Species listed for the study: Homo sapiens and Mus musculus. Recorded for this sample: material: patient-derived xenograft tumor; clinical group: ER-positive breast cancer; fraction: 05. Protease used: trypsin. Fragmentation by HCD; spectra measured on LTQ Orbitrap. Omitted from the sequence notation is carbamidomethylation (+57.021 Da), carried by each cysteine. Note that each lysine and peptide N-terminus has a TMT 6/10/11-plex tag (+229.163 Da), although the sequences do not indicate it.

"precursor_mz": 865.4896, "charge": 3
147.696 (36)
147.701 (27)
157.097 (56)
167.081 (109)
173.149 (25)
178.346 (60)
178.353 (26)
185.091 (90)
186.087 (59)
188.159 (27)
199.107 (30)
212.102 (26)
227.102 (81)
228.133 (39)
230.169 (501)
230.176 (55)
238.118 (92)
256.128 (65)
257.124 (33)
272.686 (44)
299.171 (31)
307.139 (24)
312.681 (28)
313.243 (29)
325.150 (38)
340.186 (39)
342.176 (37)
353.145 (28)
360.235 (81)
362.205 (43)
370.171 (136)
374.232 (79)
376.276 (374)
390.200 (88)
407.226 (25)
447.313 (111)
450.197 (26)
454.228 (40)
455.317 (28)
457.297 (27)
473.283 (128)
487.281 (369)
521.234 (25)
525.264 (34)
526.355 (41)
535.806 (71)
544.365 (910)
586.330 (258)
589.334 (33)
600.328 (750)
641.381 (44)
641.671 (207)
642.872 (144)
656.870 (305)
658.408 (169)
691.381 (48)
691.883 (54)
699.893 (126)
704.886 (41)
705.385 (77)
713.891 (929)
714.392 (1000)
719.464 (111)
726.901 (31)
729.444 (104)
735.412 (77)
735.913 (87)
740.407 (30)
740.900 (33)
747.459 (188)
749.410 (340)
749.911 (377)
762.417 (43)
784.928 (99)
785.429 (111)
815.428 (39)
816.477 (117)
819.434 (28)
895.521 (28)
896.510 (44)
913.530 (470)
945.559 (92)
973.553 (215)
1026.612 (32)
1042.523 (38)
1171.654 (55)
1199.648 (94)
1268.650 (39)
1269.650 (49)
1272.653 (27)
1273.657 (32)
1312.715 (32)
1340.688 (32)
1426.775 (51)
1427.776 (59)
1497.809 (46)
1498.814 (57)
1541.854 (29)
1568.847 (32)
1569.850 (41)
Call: CKPEPELNAAIPSANPAK
How sure: 0.99
Lower-ranked matches: none
PTMs: only the fixed ones
Elemental formula: C106[13C]12H195N26[15N]3O33S
Precursor error: -1.4 ppm
Explained intensity: 82%
Cleavages seen: 16 of 17
Specificity: one end was not made by the enzyme
Fragment assignments: 157.097 (internal PS-CO), 167.081 (internal PS-H2O), 185.091 (internal PS), 186.087 (internal NA), 199.107 (internal PE-CO), 212.102 (internal NP), 227.102 (internal PE), 228.133 (internal LN), 230.169 (intact tag), 238.118 (internal PSA-H2O), 256.128 (internal PSA), 257.124 (internal NAA), 272.686 (y3++), 299.171 (internal LNA), 340.186 (internal PEL), 362.205 (a1), 370.171 (internal PSAN), 374.232 (b2++), 376.276 (y1), 390.200 (b1), 447.313 (y2), 454.228 (internal PELN), 455.317 (internal KP), 487.281 (b4++), 525.264 (internal PELNA), 526.355 (y3-H2O), 535.806 (b5++), 544.365 (y3), 600.328 (b6++), 641.381 (y4-NH3), 656.870 (b7++), 658.408 (y4), 704.886 (b8-H2O++), 705.385 (b8-NH3++), 713.891 (b8++), 714.392 (b8++ 13C), 719.464 (a2), 729.444 (y5), 740.407 (b9-H2O++), 740.900 (b9-NH3++), 747.459 (b2), 749.410 (b9++), 749.911 (b9++ 13C), 784.928 (b10++), 785.429 (b10++ 13C), 816.477 (y6), 895.521 (y7-H2O), 896.510 (y7-NH3), 913.530 (y7), 945.559 (a4), 973.553 (b4), 1026.612 (y8), 1171.654 (a6), 1199.648 (b6), 1426.775 (b8), 1427.776 (b8 13C), 1497.809 (b9), 1498.814 (b9 13C), 1568.847 (b10), 1569.850 (b10 13C)